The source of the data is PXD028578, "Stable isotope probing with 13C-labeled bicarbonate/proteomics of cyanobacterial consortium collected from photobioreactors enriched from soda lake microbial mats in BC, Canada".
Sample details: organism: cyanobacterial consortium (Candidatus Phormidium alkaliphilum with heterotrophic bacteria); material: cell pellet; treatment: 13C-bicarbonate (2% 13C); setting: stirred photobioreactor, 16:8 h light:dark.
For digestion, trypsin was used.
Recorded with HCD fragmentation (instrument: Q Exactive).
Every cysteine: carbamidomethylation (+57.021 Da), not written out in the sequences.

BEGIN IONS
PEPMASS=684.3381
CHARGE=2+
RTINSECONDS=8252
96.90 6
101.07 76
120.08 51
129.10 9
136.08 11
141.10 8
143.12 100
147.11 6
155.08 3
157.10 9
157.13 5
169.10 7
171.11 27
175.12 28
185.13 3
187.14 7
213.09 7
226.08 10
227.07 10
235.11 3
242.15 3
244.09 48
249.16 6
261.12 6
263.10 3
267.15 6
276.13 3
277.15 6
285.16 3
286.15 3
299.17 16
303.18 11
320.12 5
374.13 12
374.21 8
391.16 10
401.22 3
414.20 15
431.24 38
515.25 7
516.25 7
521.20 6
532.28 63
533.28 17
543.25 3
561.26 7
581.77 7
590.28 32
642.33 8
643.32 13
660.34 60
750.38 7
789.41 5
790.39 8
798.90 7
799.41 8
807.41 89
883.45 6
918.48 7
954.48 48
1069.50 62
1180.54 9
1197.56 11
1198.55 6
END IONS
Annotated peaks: y1+ +R 175.12; y2+ +Q 303.18; y3+ +A 374.21; y4+ +G 431.24; y5+ +T 532.28; y6+ +Q 660.34; y7+ +F 807.41; y8+ +F 954.48; y9+ +D 1069.50; y10+ +Q 1197.56; b2+ +GI 171.11; b3+ +Q 299.17; b4+ +D 414.20; b5+ +F 561.26; y2-NH3+ 286.15; y5-NH3+ 515.25; y6-H2O+ 642.33; y6-NH3+ 643.32; y10-NH3+ 1180.54; y10-H2O++ 590.28; b5-H2O+ 543.25; a2+ 143.12; DF-CO internal 235.11; IQ internal 242.15; QD internal 244.09; DF internal 263.10; FQ internal 276.13; QDF internal 391.16; imm. Q 101.07; imm. F 120.08
Sequence: GIQDFFQTGAQR (75%)
Observed mass: 1366.662 Da